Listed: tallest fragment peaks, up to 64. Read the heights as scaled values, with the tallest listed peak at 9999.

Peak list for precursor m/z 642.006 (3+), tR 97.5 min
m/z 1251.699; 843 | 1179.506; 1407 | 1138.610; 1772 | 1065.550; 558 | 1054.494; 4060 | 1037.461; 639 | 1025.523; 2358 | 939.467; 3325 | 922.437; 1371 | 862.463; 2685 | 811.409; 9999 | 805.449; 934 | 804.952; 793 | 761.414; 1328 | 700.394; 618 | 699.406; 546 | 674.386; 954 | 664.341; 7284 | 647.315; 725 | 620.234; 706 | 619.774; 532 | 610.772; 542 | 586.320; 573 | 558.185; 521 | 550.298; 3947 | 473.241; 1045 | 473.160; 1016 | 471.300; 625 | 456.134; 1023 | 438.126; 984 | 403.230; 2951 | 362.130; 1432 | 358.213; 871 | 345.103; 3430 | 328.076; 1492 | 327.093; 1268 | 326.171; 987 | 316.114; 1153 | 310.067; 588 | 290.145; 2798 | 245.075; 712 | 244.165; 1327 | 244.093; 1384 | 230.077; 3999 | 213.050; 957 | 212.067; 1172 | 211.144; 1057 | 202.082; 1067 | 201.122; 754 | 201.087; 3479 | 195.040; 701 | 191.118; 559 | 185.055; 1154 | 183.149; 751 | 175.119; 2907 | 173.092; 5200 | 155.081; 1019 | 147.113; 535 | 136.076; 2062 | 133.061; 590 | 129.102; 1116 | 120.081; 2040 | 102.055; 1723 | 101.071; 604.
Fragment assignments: [(147.113, "y1"), (244.165, "y2"), (674.386, "y7"), (761.414, "y8"), (862.463, "y9"), (1025.523, "y10"), (1138.610, "y11"), (1251.699, "y12"), (804.952, "y15^2"), (201.087, "b2"), (316.114, "b3"), (129.102, "y1-H2O"), (173.092, "a2"), (326.171, "internal DPL"), (358.213, "internal PLF"), (473.241, "internal DPLF"), (102.055, "E immonium"), (120.081, "F immonium"), (136.076, "Y immonium"), (805.449, "y15^2 M+1")]
Interpretation: AEDPLFILYTSGSTGKPK
Chance of being right: 90%
Other possibilities: AEDPLFLLYTSGSTGKPK (confidence 10%)
Modified residues: none; Theoretical neutral mass: 1922.9989 Da; Matched intensity: 31%; Bond coverage: 10 of 17; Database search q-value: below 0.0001
Likely interfering peptide: DNDQFNFLDR, 2+, precursor 642.29. Ions: y1 175.119, b2 230.077, y2 290.145, b3 345.103, y3 403.230, b4 473.160, y4 550.298, b5 620.234, y5 664.341, y6 811.409, y7 939.467, y8 1054.494

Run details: Protein cleavage by trypsin. Instrument: Orbitrap Exploris 480; fragmentation: HCD.